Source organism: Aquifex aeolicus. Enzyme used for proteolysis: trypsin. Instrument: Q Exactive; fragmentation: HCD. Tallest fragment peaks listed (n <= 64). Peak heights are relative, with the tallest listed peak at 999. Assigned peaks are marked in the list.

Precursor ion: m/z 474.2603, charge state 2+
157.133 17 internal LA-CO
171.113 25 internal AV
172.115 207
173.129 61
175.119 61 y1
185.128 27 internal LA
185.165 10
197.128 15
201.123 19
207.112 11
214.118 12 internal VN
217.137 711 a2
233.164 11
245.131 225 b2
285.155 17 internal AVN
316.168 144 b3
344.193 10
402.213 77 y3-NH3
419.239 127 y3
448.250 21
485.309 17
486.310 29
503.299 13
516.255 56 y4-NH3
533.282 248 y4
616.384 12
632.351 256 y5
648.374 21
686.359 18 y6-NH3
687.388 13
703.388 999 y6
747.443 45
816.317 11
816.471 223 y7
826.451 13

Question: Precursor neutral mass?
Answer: 946.506 Da, obtained as 2 × (m/z − 1.00728).

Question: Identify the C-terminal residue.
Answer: Arginine, R.

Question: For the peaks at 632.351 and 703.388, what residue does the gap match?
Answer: Spacing 71.037 -> alanine (A), residue mass 71.037.

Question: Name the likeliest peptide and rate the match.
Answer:
1) MLAVNPFR (99%)

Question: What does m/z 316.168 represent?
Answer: Ion b3 is the peak at m/z 316.168: the first 3 residues (MLA), charge 1+.